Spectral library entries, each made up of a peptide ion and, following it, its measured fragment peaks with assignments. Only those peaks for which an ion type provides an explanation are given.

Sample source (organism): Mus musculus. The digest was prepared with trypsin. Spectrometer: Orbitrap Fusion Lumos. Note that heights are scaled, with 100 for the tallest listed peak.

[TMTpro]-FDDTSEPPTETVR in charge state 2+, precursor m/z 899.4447
m/z 158.092 intensidad 6 y1-NH3 | m/z 175.118 intensidad 27 y1 | m/z 296.160 intensidad 6 internal-PPT | m/z 305.213 intensidad 10 tag ion | m/z 375.234 intensidad 13 y3 | m/z 424.287 intensidad 6 a1 | m/z 425.202 intensidad 12 internal-EPPT | m/z 526.251 intensidad 6 internal-PPTET | m/z 567.309 intensidad 11 b2 | m/z 682.335 intensidad 13 b3
m/z 702.376 intensidad 8 y6 | m/z 781.419 intensidad 8 y7-H2O | m/z 782.403 intensidad 27 y7-NH3 | m/z 799.429 intensidad 100 y7 | m/z 870.413 intensidad 7 b5 | m/z 971.466 intensidad 7 a6 | m/z 999.456 intensidad 14 b6 | m/z 1015.502 intensidad 5 y9 | m/z 1116.550 intensidad 37 y10 | m/z 1231.576 intensidad 22 y11
How sure: secure, 99%

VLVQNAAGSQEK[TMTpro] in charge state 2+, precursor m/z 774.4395
m/z 185.164 intensidad 87 a2 | m/z 186.087 intensidad 14 internal-NA | m/z 213.159 intensidad 100 b2 | m/z 228.134 intensidad 26 internal-VQ | m/z 243.108 intensidad 26 internal-QN | m/z 257.124 intensidad 10 internal-NAA | m/z 305.214 intensidad 25 tag ion | m/z 312.228 intensidad 9 b3 | m/z 314.145 intensidad 30 internal-QNA | m/z 341.218 intensidad 11 internal-LVQ
m/z 342.177 intensidad 19 internal-VQN | m/z 413.213 intensidad 13 internal-VQNA | m/z 451.319 intensidad 75 y1 | m/z 562.351 intensidad 13 y2-H2O | m/z 580.361 intensidad 44 y2 | m/z 691.393 intensidad 15 y3-NH3 | m/z 708.420 intensidad 23 y3 | m/z 795.451 intensidad 22 y4 | m/z 852.473 intensidad 61 y5 | m/z 923.509 intensidad 44 y6
m/z 994.546 intensidad 22 y7 | m/z 1108.589 intensidad 14 y8
How sure: secure, 99%

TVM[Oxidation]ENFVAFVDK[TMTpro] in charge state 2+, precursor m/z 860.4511
m/z 120.080 intensidad 51 imm. F | m/z 173.128 intensidad 33 a2 | m/z 201.123 intensidad 20 b2 | m/z 305.214 intensidad 66 tag ion | m/z 391.127 intensidad 44 internal-M[Oxidation]EN | m/z 451.319 intensidad 100 y1 | m/z 538.195 intensidad 16 internal-M[Oxidation]ENF | m/z 566.346 intensidad 48 y2 | m/z 665.414 intensidad 41 y3 | m/z 812.482 intensidad 30 y4
m/z 883.518 intensidad 42 y5
How sure: secure, 99%

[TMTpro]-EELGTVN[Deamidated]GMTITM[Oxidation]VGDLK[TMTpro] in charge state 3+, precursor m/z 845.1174
m/z 201.123 intensidad 8 internal-TV | m/z 249.089 intensidad 11 internal-TM[Oxidation] | m/z 305.214 intensidad 44 tag ion | m/z 405.143 intensidad 9 internal-N[Deamidated]GMT | m/z 406.261 intensidad 14 a1 | m/z 434.256 intensidad 14 b1 | m/z 451.319 intensidad 100 y1 | m/z 563.299 intensidad 34 b2 | m/z 564.403 intensidad 47 y2 | m/z 676.383 intensidad 22 b3
m/z 679.428 intensidad 14 y3 | m/z 733.405 intensidad 23 b4 | m/z 736.452 intensidad 57 y4 | m/z 816.440 intensidad 26 b5-H2O | m/z 834.451 intensidad 57 b5 | m/z 835.518 intensidad 17 y5 | m/z 915.512 intensidad 22 b6-H2O | m/z 933.518 intensidad 46 b6 | m/z 1048.546 intensidad 11 b7 | m/z 1105.569 intensidad 27 b8
m/z 1236.605 intensidad 10 b9 | m/z 1319.642 intensidad 17 b10-H2O
How sure: secure, 98%

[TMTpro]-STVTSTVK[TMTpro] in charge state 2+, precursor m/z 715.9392
m/z 305.214 intensidad 39 tag ion | m/z 364.251 intensidad 12 a1 | m/z 392.246 intensidad 51 b1 | m/z 451.319 intensidad 100 y1 | m/z 465.299 intensidad 11 a2 | m/z 475.283 intensidad 15 b2-H2O | m/z 493.293 intensidad 61 b2 | m/z 550.388 intensidad 29 y2 | m/z 564.367 intensidad 28 a3 | m/z 574.352 intensidad 7 b3-H2O
m/z 592.361 intensidad 48 b3 | m/z 651.435 intensidad 24 y3 | m/z 693.409 intensidad 39 b4 | m/z 738.467 intensidad 30 y4 | m/z 752.445 intensidad 7 a5 | m/z 762.429 intensidad 11 b5-H2O | m/z 780.441 intensidad 29 b5 | m/z 839.514 intensidad 34 y5 | m/z 853.492 intensidad 11 a6 | m/z 863.478 intensidad 39 b6-H2O
m/z 881.488 intensidad 33 b6 | m/z 938.584 intensidad 10 y6 | m/z 952.557 intensidad 7 a7 | m/z 962.546 intensidad 20 b7-H2O | m/z 980.556 intensidad 14 b7 | m/z 1039.628 intensidad 8 y7
How sure: secure, 99%